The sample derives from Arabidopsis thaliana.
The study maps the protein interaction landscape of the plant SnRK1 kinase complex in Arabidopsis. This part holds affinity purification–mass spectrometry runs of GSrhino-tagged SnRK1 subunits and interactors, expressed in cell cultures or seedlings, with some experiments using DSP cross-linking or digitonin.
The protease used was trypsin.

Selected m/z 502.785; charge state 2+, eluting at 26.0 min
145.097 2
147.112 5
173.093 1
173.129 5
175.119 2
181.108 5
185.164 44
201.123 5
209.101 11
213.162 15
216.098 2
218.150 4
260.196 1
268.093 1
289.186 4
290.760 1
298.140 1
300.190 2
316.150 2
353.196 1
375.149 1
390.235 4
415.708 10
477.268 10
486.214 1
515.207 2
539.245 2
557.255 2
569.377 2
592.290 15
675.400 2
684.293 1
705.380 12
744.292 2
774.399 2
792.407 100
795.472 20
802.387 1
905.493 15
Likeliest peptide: VLSLDSTAAK
Confidence in the match: 0.99
Other candidates: -
PTMs: none
Formula: C43H77N11O16
Theoretical neutral mass: 1003.5550 Da
Explained intensity: 77%
Bond coverage: 9 of 9
Stretches of unproven order: none
Matched peaks:
145.097  internal TA-CO
147.112  y1
173.093  internal TA
185.164  a2
201.123  y2-NH3
213.162  b2
218.150  y2
289.186  y3
298.140  internal SLD-H2O
300.190  b3
316.150  internal SLD
353.196  y7++
375.149  internal DSTA
390.235  y4
477.268  y5
592.290  y6
705.380  y7
774.399  y8-H2O
792.407  y8
905.493  y9